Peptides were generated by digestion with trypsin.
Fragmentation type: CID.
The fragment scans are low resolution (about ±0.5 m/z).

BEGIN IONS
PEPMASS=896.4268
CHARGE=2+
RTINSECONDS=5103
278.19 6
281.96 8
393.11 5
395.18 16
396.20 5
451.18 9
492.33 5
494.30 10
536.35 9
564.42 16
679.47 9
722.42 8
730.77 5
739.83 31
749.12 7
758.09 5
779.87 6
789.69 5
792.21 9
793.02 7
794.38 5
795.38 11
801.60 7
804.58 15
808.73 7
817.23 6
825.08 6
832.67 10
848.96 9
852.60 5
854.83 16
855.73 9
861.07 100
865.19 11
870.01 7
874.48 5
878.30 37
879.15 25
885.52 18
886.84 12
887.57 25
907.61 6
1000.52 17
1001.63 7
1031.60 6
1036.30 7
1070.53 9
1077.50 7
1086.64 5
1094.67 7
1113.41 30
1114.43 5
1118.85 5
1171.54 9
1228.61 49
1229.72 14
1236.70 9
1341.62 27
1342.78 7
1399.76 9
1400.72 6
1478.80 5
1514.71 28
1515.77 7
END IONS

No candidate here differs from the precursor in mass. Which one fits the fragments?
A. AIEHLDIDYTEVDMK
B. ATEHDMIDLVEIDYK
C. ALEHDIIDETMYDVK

The peptide is AIEHLDIDYTEVDMK (A).

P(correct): 99%
What each peak is: 861.07 = y14 2+ | 1228.61 = y10 | 739.83 = y12 2+ | 1514.71 = b13 | 1341.62 = y11 | 887.57 = p-H2O 2+ | 885.52 = y7 | 1000.52 = y8 | 564.42 = b5 | 804.58 = y13 2+ | 1229.72 = y10 13C | 679.47 = b6 | 1399.76 = b12 | 451.18 = b4 | 536.35 = a5 | 1171.54 = b10 | 1070.53 = b9 | 722.42 = y6 | 1515.77 = b13 13C | 1001.63 = y8 13C | 1342.78 = y11 13C | 907.61 = b8 | 1400.72 = b12 13C | 278.19 = y2 | 492.33 = y4 | 1478.80 = y12 | 393.11 = y3